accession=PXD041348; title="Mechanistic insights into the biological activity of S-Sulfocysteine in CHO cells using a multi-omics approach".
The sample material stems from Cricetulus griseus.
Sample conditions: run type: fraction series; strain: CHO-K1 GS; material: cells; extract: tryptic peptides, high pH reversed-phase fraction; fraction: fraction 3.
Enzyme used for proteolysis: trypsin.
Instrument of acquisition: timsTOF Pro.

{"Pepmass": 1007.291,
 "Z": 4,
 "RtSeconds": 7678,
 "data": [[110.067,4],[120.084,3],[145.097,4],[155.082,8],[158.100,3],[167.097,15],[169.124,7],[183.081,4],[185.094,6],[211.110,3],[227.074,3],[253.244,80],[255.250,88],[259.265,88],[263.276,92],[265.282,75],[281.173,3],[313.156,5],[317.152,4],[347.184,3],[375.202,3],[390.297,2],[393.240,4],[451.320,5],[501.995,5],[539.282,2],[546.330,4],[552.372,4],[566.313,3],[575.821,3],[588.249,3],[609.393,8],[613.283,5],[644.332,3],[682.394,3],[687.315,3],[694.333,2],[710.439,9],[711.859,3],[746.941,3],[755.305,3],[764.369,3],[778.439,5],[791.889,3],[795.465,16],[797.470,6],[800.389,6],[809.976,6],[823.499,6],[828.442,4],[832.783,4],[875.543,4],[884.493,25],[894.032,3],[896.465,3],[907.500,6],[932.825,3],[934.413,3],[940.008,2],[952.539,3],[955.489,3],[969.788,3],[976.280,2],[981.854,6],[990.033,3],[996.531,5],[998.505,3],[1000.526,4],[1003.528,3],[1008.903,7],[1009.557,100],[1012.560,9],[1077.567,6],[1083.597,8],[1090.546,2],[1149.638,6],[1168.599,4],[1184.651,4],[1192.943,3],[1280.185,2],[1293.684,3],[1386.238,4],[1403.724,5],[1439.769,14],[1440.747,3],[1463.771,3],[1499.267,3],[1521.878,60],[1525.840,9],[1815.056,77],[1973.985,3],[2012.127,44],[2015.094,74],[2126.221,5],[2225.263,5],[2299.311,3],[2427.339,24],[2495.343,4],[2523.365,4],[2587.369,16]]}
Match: (+304.21)-QLIEWDK(+304.21)PPVPVDTAEC(+57.02)PSATAQSSTGTK(+304.21) (confidence 0.98)
Theoretical neutral mass: 4025.1237 Da
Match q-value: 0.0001
Protein: E3 ubiquitin-protein ligase SH3RF1 (Sh3rf1, G3H3C2)
Position in protein: 262-290
Protein's organism: Cricetulus griseus
Observed mass: 4025.135 Da
Order not shown by the fragments: Q1-K7, P9-V10, P11-D13, T14-A15, P18-S19
Ions assigned: 451.320 is y1, 552.372 is y2, 609.393 is y3, 710.439 is y4, 797.470 is y5, 884.493 is y6, 1012.560 is y7, 1083.597 is y8, 1184.651 is y9, 1439.769 is y12, 800.389 is y13(2+), 1521.878 is b7, 809.976 is b8(2+), 1815.056 is b10, 2126.221 is b13, 1149.638 is b15(2+), 2427.339 is b16, 2587.369 is b17, 1386.238 is b19(2+), 791.889 is y13-17(2+), 1463.771 is b21-17(2+), 1499.267 is b22-17(2+), 613.283 is internal-PVDTAE